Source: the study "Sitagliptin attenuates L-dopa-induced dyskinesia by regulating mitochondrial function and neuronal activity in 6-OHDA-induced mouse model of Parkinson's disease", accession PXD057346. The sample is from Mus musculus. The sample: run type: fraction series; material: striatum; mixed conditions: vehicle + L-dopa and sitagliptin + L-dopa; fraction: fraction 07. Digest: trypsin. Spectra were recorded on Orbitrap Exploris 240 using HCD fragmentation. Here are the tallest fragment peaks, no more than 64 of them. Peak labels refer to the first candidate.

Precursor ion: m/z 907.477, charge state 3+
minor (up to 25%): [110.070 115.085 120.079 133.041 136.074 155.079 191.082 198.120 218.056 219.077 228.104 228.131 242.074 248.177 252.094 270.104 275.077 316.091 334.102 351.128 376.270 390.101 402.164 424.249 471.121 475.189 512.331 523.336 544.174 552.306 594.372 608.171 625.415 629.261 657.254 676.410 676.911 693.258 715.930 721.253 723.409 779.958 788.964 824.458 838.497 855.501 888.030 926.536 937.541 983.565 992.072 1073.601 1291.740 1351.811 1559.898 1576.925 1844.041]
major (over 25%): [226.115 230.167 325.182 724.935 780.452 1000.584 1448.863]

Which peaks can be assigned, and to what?
120.079: Imm-F | 133.041: Imm-C(cam) | 155.079: b2-CH4SO+ | 191.082: a2+ | 198.120: internal-PQ-CO | 218.056: internal-C[Carbamidomethyl]G | 219.077: b2+ | 226.115: internal-PQ | 228.131: internal-QV | 230.167: intact tag | 270.104: b3-CH4SO+ | 275.077: internal-C[Carbamidomethyl]GG | 316.091: b3-H2O+ | 325.182: internal-PQV | 334.102: b3+ | 376.270: y1+ | 390.101: internal-DC[Carbamidomethyl]GG | 424.249: internal-PQVV | 512.331: internal-PGK[TMT6plex] | 523.336: y2+ | 544.174: b6-CH4SO+ | 552.306: internal-PQVVQ | 594.372: y3+ | 608.171: b6+ | 625.415: internal-PGK[TMT6plex]L | 657.254: b7-CH4SO+ | 676.410: y8++ | 676.911: y8++ iso1 | 693.258: a7+ | 715.930: y9-H2O++ | 721.253: b7+ | 723.409: y4+ | 724.935: y9++ | 779.958: y10-H2O++ | 780.452: y10-NH3++ | 788.964: y10++ | 824.458: y5+ | 838.497: y11++ | 855.501: internal-PGK[TMT6plex]LTE | 888.030: y12++ | 937.541: y6+ | 992.072: y14-NH3++ | 1000.584: y14++ | 1351.811: y8+ | 1448.863: y9+ | 1559.898: y10-NH3+ | 1576.925: y10+

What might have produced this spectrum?
M[Oxidation]ADC[Carbamidomethyl]GGLPQVVQPGK[TMT6plex]LTEAFK[TMT6plex], 0.99